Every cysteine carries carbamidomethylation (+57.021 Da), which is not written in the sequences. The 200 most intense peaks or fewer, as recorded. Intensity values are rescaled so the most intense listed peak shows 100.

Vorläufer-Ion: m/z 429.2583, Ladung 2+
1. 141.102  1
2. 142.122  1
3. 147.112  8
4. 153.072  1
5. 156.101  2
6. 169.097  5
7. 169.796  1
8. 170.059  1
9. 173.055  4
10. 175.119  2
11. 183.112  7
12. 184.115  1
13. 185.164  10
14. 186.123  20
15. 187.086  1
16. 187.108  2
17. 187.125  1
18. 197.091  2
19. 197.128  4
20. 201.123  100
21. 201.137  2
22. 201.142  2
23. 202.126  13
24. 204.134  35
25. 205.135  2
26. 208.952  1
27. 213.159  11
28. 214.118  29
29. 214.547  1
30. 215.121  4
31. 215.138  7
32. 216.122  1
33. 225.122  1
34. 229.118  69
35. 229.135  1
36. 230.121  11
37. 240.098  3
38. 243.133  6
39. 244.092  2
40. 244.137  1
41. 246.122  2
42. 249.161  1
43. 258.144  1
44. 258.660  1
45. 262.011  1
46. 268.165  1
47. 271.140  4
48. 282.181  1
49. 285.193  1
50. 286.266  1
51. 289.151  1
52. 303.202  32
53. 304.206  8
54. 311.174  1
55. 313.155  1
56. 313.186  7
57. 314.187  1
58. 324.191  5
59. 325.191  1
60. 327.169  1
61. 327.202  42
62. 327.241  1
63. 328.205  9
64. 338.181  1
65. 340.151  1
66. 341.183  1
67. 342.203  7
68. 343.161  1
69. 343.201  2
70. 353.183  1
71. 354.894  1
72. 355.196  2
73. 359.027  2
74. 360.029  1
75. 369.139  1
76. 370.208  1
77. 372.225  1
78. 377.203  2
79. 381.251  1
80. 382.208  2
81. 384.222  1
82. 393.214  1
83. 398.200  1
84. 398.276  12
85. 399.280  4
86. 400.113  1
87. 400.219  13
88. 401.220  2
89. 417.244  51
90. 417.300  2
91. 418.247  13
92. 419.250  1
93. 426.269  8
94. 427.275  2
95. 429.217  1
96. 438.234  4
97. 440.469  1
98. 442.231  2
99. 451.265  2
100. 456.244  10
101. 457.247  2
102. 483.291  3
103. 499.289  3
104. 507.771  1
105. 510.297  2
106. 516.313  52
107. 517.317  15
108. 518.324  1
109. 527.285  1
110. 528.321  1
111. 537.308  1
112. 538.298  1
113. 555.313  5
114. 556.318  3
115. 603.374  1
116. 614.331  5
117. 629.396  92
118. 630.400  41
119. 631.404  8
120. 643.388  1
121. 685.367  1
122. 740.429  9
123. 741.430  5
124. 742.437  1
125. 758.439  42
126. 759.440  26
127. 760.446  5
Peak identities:
* 147.112 = y1
* 204.134 = y2
* 303.202 = y3
* 417.244 = y4
* 516.313 = y5
* 258.660 = y5^2
* 629.396 = y6
* 758.439 = y7
* 229.118 = b2
* 342.203 = b3
* 555.313 = b5
* 186.123 = y2-H2O
* 187.108 = y2-NH3
* 285.193 = y3-H2O
* 400.219 = y4-NH3
* 499.289 = y5-NH3
* 740.429 = y7-H2O
* 324.191 = b3-H2O
* 201.123 = a2
* 185.164 = internal-IV-CO
* 213.159 = internal-IV
* 214.118 = internal-VN
* 215.138 = internal-EI-CO
* 225.122 = internal-EI-H2O
* 243.133 = internal-EI
* 271.140 = internal-NVG
* 313.186 = internal-VNV
* 327.202 = internal-IVN
* 370.208 = internal-VNVG
* 426.269 = internal-IVNV
* 456.244 = internal-EIVN
* 187.125 = y2-H2O iso1
* 202.126 = a2 iso1
* 205.135 = y2 iso1
* 215.121 = internal-VN iso1
* 216.122 = internal-VN iso2
* 230.121 = b2 iso1
* 244.137 = internal-EI iso1
* 304.206 = y3 iso1
* 314.187 = internal-VNV iso1
* 325.191 = b3-H2O iso1
* 328.205 = internal-IVN iso1
* 401.220 = y4-NH3 iso1
* 418.247 = y4 iso1
* 419.250 = y4 iso2
* 427.275 = internal-IVNV iso1
* 457.247 = internal-EIVN iso1
* 517.317 = y5 iso1
* 518.324 = y5 iso2
* 556.318 = b5 iso1
* 630.400 = y6 iso1
* 631.404 = y6 iso2
* 741.430 = y7-H2O iso1
* 742.437 = y7-H2O iso2
* 759.440 = y7 iso1
* 760.446 = y7 iso2
First choice: VEIVNVGK, moderate; or VELVNVGK, very weak
Mass alone cannot separate the I and L versions.

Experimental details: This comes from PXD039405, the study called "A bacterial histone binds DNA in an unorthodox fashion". Conditions of this sample: organism: Bdellovibrio bacteriovorus; material: cells; extract: whole cell extract; method: Q Exactive, HCD, 120 min gradient. Proteolytic enzyme: trypsin. Fragmentation type: HCD.